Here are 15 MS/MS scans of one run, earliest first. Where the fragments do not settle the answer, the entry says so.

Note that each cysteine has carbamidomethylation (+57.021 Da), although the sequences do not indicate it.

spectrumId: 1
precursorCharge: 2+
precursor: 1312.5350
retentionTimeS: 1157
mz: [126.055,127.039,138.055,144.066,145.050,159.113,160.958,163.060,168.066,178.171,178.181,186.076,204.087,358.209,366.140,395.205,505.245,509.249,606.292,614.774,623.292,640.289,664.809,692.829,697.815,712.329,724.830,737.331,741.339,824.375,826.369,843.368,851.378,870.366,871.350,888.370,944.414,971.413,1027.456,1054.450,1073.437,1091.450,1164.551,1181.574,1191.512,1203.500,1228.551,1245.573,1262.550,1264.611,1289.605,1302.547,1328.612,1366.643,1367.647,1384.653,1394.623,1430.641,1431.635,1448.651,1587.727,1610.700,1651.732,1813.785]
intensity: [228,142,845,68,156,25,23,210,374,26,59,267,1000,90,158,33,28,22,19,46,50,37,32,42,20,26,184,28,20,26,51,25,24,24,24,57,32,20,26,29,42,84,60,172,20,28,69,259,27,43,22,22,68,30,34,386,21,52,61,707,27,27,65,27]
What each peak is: HexNAc fragment (138.055), HexNAc fragment (144.066), a2 (159.113), HexNAc-2H2O (168.066), HexNAc-H2O (186.076), HexNAc (204.087), y3 (358.209), HexHexNAc (366.140), b4 (395.205), y4 (505.245), b5 (509.249), y5 (606.292), Y0^2 (623.292), b6 (640.289), Y1^2 (724.830), y6 (737.331), b7 (741.339), b8-CH4SO (824.375), Y2^2 (826.369), y7 (851.378), b8-H2O (870.366), b8-NH3 (871.350), b8 (888.370), y8-NH3 (971.413), Y0 (1245.573), Y1 (1448.651), Y2 (1651.732), Y3 (1813.785)
Best hit: SVAHN[Glycan:HexNAc2Hex6]MTM[Oxidation]PNK (fairly confident, 90%)
Theoretical neutral mass: 2623.0399 Da | Matched intensity: 65% | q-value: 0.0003

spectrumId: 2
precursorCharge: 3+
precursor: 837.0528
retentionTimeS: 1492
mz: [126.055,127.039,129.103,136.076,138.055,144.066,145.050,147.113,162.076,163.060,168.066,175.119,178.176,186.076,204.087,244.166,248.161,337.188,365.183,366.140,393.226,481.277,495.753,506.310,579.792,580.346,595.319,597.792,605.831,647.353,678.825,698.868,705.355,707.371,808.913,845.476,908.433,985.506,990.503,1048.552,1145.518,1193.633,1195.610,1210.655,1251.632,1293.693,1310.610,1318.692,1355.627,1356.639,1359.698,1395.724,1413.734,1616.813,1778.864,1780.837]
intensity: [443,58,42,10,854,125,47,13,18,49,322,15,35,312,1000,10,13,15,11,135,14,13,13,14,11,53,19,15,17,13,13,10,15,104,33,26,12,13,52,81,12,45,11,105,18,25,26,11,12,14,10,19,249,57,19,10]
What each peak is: a2 (129.103), HexNAc fragment (138.055), HexNAc fragment (144.066), y1 (147.113), HexNAc-2H2O (168.066), HexNAc-H2O (186.076), HexNAc (204.087), y2 (248.161), HexHexNAc (366.140), b4 (393.226), b5 (506.310), Y0^2 (605.831), y6 (705.355), Y1^2 (707.371), Y2^2 (808.913), Y0 (1210.655), Y1 (1413.734), Y2 (1616.813), Y3 (1778.864)
Best hit: VGVHIN[Glycan:HexNAc4Hex3]NTQTK (fairly confident, 90%)
Theoretical neutral mass: 2508.1225 Da | Matched intensity: 73% | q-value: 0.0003

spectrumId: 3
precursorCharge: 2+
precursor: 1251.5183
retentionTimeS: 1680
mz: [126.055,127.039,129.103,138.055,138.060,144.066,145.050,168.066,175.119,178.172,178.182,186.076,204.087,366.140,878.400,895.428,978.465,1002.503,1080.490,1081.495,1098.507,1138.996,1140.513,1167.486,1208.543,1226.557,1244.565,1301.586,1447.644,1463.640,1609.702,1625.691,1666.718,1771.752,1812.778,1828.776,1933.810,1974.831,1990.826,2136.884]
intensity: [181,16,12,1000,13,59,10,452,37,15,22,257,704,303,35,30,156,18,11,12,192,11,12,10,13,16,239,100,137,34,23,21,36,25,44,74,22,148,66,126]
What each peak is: none
Best hit: no reliable match

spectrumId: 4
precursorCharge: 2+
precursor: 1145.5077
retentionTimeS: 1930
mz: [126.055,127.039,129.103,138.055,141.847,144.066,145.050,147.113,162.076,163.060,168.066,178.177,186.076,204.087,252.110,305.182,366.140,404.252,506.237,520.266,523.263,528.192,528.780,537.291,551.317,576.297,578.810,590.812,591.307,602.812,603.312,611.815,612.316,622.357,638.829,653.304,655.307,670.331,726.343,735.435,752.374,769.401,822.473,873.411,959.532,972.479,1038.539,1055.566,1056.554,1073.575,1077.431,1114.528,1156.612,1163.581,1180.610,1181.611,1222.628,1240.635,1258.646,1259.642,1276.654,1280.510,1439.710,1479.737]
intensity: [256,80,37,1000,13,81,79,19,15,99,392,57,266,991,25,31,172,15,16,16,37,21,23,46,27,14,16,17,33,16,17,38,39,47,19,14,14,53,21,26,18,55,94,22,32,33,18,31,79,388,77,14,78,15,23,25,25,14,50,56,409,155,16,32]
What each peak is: y1-H2O (129.103), HexNAc fragment (138.055), HexNAc fragment (144.066), y1 (147.113), HexNAc-2H2O (168.066), HexNAc-H2O (186.076), HexNAc (204.087), b2 (252.110), y3 (305.182), HexHexNAc (366.140), y4 (404.252), b5-NH3 (506.237), b5 (523.263), Hex2HexNAc (528.192), Y0^2 (537.291), y5 (551.317), y6 (622.357), Y1^2 (638.829), b6-NH3 (653.304), b6 (670.331), y7 (735.435), b7-NH3 (752.374), b7 (769.401), y8 (822.473), y9 (959.532), Y0 (1073.575), Y1 (1276.654), Y2 (1479.737)
Best hit: N[Glycan:HexNAc2Hex5]HSLAFVGTK (fairly confident, 90%)
Theoretical neutral mass: 2288.9894 Da | Matched intensity: 73% | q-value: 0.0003

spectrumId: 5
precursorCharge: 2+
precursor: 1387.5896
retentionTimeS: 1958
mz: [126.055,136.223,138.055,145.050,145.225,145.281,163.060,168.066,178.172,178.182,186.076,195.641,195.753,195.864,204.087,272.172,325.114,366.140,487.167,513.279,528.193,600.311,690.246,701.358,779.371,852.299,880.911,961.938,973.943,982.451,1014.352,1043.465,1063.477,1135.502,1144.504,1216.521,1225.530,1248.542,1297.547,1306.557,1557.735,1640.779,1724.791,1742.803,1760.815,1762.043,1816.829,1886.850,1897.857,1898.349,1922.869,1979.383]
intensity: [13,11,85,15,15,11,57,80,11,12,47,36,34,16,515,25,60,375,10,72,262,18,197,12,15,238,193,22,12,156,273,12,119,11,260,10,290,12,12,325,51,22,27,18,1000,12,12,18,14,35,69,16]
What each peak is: HexNAc fragment (138.055), HexNAc-2H2O (168.066), HexNAc-H2O (186.076), HexNAc (204.087), y2 (272.172), HexHexNAc (366.140), y5 (513.279), Hex2HexNAc (528.193), y6 (600.311), y7 (701.358), Y0^2 (779.371), Y1^2 (880.911), Y2^2 (982.451), Y3^2 (1063.477), Y4^2 (1144.504), Y5^2 (1225.530), Y0 (1557.735), Y1 (1760.815)
Best hit: VICTGPN[Glycan:HexNAc2Hex5]DTSPGSPR (fairly confident, 90%)
Theoretical neutral mass: 2773.1482 Da | Matched intensity: 68% | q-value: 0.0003

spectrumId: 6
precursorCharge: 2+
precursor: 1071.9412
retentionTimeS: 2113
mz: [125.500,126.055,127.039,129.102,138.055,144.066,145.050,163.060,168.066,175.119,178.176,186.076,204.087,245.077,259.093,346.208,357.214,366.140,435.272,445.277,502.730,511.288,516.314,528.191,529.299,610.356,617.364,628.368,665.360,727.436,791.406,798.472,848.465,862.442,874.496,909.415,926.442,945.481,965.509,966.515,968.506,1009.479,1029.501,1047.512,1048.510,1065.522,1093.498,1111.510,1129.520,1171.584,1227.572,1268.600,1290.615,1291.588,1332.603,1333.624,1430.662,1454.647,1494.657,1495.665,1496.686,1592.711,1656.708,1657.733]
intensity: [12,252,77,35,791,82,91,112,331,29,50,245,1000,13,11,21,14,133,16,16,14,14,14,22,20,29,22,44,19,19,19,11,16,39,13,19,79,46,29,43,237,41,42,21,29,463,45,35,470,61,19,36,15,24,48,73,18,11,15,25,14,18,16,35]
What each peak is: HexNAc fragment (138.055), HexNAc fragment (144.066), HexNAc-2H2O (168.066), y1 (175.119), HexNAc-H2O (186.076), HexNAc (204.087), HexHexNAc (366.140), y3 (435.272), Hex2HexNAc (528.191), y5 (665.360), Y0 (926.442), Y1 (1129.520), Y2 (1332.603), Y3 (1494.657), Y3 isotope (1495.665), Y4 (1656.708)
Best hit: N[Glycan:HexNAc2Hex5]M[Oxidation]TEIFR (fairly confident, 90%)
Theoretical neutral mass: 2141.8556 Da | Matched intensity: 59% | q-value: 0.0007

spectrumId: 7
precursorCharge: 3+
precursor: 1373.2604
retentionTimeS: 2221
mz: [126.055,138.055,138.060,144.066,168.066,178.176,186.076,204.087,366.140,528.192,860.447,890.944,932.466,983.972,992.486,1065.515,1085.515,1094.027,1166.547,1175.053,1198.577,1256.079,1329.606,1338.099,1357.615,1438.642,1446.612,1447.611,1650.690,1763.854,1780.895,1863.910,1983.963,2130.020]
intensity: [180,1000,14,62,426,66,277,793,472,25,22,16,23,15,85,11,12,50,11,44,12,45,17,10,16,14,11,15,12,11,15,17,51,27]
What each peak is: none
Best hit: unassigned

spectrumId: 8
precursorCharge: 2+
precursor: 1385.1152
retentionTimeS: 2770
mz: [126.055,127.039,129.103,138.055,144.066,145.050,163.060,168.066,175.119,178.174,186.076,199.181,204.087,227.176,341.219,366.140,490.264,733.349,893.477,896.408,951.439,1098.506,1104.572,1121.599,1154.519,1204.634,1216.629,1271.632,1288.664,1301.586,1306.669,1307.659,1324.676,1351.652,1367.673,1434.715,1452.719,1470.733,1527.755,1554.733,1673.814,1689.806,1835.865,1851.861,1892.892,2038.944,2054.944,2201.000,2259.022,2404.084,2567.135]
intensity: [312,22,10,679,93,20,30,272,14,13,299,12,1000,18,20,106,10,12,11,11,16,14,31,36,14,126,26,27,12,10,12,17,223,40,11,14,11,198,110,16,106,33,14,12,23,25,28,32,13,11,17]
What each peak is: HexNAc fragment (138.055), HexNAc fragment (144.066), HexNAc-2H2O (168.066), y1 (175.119), HexNAc-H2O (186.076), a2 (199.181), HexNAc (204.087), b2 (227.176), HexHexNAc (366.140), Y0 (1121.599), Y1 (1324.676), Y1+Fuc (1470.733), Y2 (1527.755), Y2+Fuc (1673.814), Y3 (1689.806), Y4 (1851.861)
Best hit: LLFPTN[Glycan:HexNAc5Hex3Fuc1]SSSR (fairly confident, 90%)
Theoretical neutral mass: 2768.2009 Da | Matched intensity: 76% | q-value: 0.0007

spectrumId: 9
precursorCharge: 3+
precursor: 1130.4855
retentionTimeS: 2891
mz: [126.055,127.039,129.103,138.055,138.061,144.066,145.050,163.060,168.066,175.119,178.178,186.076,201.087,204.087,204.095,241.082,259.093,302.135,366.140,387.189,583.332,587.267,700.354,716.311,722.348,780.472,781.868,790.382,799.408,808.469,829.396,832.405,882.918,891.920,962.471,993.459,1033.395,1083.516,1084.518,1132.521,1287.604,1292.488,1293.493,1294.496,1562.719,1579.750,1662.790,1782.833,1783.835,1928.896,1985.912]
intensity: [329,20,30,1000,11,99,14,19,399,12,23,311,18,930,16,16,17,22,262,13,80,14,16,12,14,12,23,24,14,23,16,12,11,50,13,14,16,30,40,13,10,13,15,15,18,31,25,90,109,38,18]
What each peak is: HexNAc fragment (138.055), HexNAc fragment (144.066), HexNAc-2H2O (168.066), y1 (175.119), HexNAc-H2O (186.076), HexNAc (204.087), HexHexNAc (366.140), y5 (583.332), Y0^2 (790.382), y7 (799.408), Y1^2 (891.920), y8 (962.471), Y2^2 (993.459), Y0 (1579.750), Y1 (1782.833), Y1 isotope (1783.835), Y1+Fuc (1928.896), Y2 (1985.912)
Best hit: IQDFNYTDHTLGR, glycosylated (about 1810 Da of glycan, composition uncertain) (fairly confident, 90%)

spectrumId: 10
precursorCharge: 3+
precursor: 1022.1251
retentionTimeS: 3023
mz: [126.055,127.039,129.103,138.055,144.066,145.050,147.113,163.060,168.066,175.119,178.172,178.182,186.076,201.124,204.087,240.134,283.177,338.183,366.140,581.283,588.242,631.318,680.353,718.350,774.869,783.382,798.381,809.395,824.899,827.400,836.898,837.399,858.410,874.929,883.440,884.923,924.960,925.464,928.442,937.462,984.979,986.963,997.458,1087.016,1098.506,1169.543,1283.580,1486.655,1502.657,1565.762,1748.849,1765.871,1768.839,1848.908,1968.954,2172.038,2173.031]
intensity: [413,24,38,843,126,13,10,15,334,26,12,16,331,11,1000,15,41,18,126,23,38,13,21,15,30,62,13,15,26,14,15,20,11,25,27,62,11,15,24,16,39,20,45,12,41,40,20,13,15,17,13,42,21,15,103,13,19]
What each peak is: HexNAc fragment (138.055), HexNAc fragment (144.066), HexNAc-2H2O (168.066), y1 (175.119), HexNAc-H2O (186.076), b2 (201.124), HexNAc (204.087), internal PGK (283.177), y2 (338.183), HexHexNAc (366.140), y4 (581.283), y5 (680.353), y14-NH3^2 (774.869), y14^2 (783.382), y6 (809.395), Y0^2 (883.440), Y1^2 (984.979), y8 (997.458), y9 (1098.506), y10 (1169.543), y11 (1283.580), y14 (1565.762), Y0 (1765.871), Y1 (1968.954), Y2 (2172.038), Y2 isotope (2173.031)
Best hit: ISPGKN[Glycan:HexNAc4Hex3]ATGMEVGWYR (fairly confident, 90%)
Theoretical neutral mass: 3063.3377 Da | Matched intensity: 78% | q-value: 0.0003

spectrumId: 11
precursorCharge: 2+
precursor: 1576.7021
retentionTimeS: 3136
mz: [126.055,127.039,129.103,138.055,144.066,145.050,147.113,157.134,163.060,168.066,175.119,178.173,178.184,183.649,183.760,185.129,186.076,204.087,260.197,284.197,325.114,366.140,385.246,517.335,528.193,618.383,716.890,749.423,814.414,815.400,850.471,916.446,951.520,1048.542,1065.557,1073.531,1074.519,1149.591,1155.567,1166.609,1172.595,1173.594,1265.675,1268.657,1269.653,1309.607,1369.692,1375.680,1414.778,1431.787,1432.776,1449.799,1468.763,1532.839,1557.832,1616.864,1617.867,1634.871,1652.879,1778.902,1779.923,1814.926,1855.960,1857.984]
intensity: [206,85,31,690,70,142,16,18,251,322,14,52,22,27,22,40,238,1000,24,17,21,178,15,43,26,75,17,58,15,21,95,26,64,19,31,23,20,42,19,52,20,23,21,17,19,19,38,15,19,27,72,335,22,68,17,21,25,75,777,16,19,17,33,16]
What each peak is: y1-H2O (129.103), HexNAc fragment (138.055), HexNAc fragment (144.066), y1 (147.113), a2 (157.134), HexNAc-2H2O (168.066), b2 (185.129), HexNAc-H2O (186.076), HexNAc (204.087), y2 (260.197), b3 (284.197), HexHexNAc (366.140), b4 (385.246), y5 (517.335), Hex2HexNAc (528.193), y6 (618.383), y7 (749.423), b8-H2O (814.414), b8-NH3 (815.400), y8 (850.471), b9-NH3 (916.446), y9 (951.520), y10-NH3 (1048.542), y10 (1065.557), b11-H2O (1073.531), b11-NH3 (1074.519), y11-NH3 (1149.591), y11 (1166.609), b12-H2O (1172.595), b12-H2O isotope (1173.594), y12 (1265.675), Y0 (1449.799), Y1 (1652.879), Y2 (1855.960)
Best hit: LAVTN[Glycan:HexNAc2Hex8]TTMTGTVLK (fairly confident, 90%)
Theoretical neutral mass: 3151.3722 Da | Matched intensity: 76% | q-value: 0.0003

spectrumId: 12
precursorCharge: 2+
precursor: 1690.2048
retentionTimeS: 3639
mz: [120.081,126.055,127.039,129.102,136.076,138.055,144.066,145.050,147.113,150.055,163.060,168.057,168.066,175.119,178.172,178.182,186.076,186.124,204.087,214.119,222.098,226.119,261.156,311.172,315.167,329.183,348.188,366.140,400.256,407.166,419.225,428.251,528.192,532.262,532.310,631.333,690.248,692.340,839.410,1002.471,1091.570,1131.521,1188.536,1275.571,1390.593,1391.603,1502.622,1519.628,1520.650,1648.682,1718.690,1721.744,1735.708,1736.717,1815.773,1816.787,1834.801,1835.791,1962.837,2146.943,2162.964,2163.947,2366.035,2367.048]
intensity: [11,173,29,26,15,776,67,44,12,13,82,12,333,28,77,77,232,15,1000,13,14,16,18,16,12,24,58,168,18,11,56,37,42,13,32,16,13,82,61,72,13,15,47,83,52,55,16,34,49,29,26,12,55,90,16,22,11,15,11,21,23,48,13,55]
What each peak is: imm. F (120.081), y1-H2O (129.102), imm. Y (136.076), HexNAc fragment (138.055), HexNAc fragment (144.066), y1 (147.113), HexNAc-2H2O (168.066), HexNAc-H2O (186.076), internal NV-CO (186.124), HexNAc (204.087), internal NV (214.119), y2 (261.156), b3-H2O (311.172), internal TNV (315.167), b3 (329.183), y3 (348.188), HexHexNAc (366.140), a4 (400.256), y4 (419.225), b4 (428.251), Hex2HexNAc (528.192), y5 (532.310), y6 (692.340), y7 (839.410), y8 (1002.471), y9 (1131.521), y10 (1188.536), y11 (1275.571), y12 (1390.593), y12 isotope (1391.603), y13-NH3 (1502.622), y13 (1519.628), y14 (1648.682), y15-NH3 (1718.690), y15 (1735.708), y15 isotope (1736.717), b16 (1815.773), b16 isotope (1816.787), Y0 (2162.964), Y1 (2366.035)
Best hit: ITNVSEEDSGEYFCLASNK with an N-glycan of about 1216 Da, composition not settled (fairly confident, 90%)

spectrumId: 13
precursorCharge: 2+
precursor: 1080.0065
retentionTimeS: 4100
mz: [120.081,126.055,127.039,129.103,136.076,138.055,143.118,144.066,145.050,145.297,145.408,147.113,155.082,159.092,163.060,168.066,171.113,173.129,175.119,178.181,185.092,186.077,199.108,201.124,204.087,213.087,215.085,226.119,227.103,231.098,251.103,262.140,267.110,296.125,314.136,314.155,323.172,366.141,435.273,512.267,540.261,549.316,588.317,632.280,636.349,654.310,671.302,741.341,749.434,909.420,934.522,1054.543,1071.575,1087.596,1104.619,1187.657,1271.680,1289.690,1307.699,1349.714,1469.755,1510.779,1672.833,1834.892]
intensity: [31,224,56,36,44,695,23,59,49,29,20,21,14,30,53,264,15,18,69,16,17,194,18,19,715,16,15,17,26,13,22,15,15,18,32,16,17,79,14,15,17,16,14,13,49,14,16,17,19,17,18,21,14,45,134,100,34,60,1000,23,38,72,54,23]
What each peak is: imm. F (120.081), HexNAc fragment (138.055), a2 (143.118), HexNAc fragment (144.066), HexNAc-2H2O (168.066), b2 (171.113), internal LS-CO (173.129), y1 (175.119), HexNAc-H2O (186.077), internal LS (201.124), HexNAc (204.087), HexHexNAc (366.141), y3 (435.273), y4 (549.316), y5 (636.349), y6 (749.434), y8 (934.522), Y0 (1104.619), Y1 (1307.699), Y2 (1510.779), Y3 (1672.833), Y4 (1834.892)
Best hit: GIANLSNFIR plus an N-glycan near 1054 Da; its composition is open (fairly confident, 90%)

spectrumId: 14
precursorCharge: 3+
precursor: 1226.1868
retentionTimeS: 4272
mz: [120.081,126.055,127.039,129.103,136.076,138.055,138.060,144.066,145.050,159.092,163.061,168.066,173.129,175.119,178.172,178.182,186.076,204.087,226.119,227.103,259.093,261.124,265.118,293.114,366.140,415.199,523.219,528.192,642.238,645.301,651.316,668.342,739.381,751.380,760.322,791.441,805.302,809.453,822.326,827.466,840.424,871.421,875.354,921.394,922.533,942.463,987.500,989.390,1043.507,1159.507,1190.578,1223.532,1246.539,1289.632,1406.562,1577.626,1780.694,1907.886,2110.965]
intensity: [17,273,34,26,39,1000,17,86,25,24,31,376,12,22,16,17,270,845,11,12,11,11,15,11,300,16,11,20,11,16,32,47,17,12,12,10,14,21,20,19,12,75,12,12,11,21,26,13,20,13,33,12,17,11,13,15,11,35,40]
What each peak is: imm. F (120.081), y1-H2O (129.103), imm. Y (136.076), HexNAc fragment (138.055), HexNAc fragment (144.066), HexNAc-2H2O (168.066), a2 (173.129), HexNAc-H2O (186.076), HexNAc (204.087), internal PY (261.124), HexHexNAc (366.140), Hex2HexNAc (528.192), b6-NH3 (642.238), y5-NH3 (651.316), y5 (668.342), y6 (739.381), b7-NH3 (805.302), b7 (822.326), y7 (840.424), b8 (921.394), y8 (987.500), b11-NH3 (1223.532), Y0 (1907.886), Y1 (2110.965)
Best hit: SLDNDNYVFTAPYFNK, glycosylated (about 1769 Da of glycan, composition uncertain) (fairly confident, 90%)

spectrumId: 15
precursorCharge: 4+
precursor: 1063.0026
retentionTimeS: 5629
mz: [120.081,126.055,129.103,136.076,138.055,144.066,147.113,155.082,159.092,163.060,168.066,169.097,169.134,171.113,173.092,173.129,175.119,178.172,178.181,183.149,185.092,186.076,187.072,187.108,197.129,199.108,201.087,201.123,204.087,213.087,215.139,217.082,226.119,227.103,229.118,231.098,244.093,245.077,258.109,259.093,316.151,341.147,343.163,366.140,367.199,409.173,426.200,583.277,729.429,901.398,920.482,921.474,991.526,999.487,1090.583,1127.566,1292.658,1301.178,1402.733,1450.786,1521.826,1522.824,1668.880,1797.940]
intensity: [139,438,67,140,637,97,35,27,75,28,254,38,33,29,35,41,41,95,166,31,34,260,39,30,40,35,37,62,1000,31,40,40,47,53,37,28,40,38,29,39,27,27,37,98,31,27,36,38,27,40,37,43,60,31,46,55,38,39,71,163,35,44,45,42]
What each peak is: imm. F (120.081), HexNAc fragment (138.055), HexNAc fragment (144.066), b2-H2O (155.082), HexNAc-2H2O (168.066), internal AP (169.097), b2 (173.092), internal LS-CO (173.129), y1 (175.119), HexNAc-H2O (186.076), internal SV (187.108), internal LS (201.123), HexNAc (204.087), internal ES (217.082), b3-H2O (226.119), internal VE (229.118), internal SVE (316.151), y6^2 (343.163), HexHexNAc (366.140), y8 (901.398), y10 (1127.566), Y0^2 (1301.178), Y1^2 (1402.733), y13 (1450.786), y14 (1521.826), y14 isotope (1522.824), y15 (1668.880), y16 (1797.940)
Best hit: ATAFNLSVEFAPIILLESHCAAAR carrying about 1648 Da of N-glycan of unsettled composition (fairly confident, 90%)

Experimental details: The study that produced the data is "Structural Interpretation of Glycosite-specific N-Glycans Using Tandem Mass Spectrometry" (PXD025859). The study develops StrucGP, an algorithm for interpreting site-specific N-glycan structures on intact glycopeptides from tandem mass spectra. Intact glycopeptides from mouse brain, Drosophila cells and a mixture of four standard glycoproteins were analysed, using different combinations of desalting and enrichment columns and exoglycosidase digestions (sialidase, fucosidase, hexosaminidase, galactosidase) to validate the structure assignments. Recorded for this sample: organism: Mus musculus; material: brain; treatment: sialidase. Proteins were subjected to digestion with trypsin. Instrument: Orbitrap Fusion Lumos; fragmentation: HCD.